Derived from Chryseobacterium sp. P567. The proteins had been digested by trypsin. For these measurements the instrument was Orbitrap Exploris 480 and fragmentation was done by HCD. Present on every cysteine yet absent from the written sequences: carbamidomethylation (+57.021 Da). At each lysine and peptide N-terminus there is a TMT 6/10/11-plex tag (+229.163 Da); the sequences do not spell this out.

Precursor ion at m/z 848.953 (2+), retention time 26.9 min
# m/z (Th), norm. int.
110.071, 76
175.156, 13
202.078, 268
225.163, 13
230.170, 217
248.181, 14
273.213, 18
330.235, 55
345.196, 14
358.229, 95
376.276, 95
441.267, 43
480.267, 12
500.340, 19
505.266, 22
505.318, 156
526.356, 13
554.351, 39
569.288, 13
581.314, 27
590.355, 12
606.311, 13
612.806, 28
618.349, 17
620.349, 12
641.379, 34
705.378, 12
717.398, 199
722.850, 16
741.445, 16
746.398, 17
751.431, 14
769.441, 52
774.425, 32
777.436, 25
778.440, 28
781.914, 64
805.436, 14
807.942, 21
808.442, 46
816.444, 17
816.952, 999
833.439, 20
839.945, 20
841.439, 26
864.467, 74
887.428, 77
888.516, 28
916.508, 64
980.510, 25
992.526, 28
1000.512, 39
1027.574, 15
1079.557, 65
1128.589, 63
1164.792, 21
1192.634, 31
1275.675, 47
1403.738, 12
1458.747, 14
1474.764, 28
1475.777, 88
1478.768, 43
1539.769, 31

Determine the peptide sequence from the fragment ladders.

For precursor m/z 848.953 and charge 2+: neutral mass 1695.891 Da.

y series, read from the C-terminus, starting from water plus a proton (19.018):
y1 376.276: +357.258 = K(+229.16)
y2 505.318: +129.042 = E
y3 620.349: +115.031 = D
y4 717.398: +97.049 = P
y5 864.467: +147.069 = F
y6 992.526: +128.059 = Q
y7 1079.557: +87.031 = S
y8 1192.634: +113.077 = L/I
What remains between the final y ion and the whole peptide (MH+)? 504.26 = tentatively M(+15.99) + Q, after taking off the terminal +229.16, order unknown

b series, N-terminal end first, starting from the mass of a proton (1.007):
b1 358.229: +357.222 = Q with the terminal +229.16
b2 505.266: +147.037 = M(+15.99)
b3 618.349: +113.083 = L/I
b4 705.378: +87.029 = S
b5 833.439: +128.061 = Q
b6 980.510: +147.071 = F

QM(ox)LSQFPDEK is the matched peptide, and its calculated mass is 1695.891 Da. The mass differences alone cannot distinguish L from I.

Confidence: 99%
Fragment matches: intact tag 230.170, a1 330.235, b1 358.229, y1 376.276, b2-CH4SO 441.267, b2 505.266, y2 505.318, b3-CH4SO 554.351, a3 590.355, b3 618.349, y3 620.349, b4-CH4SO 641.379, b4 705.378, y4 717.398, b5-CH4SO 769.441, p-CH4SO 2+ 816.952, b5 833.439, p-H2O 2+ 839.945, y5 864.467, b6-CH4SO 916.508, b6 980.510, y6 992.526, y7 1079.557, b8-CH4SO 1128.589, y8 1192.634, y9-CH4SO 1275.675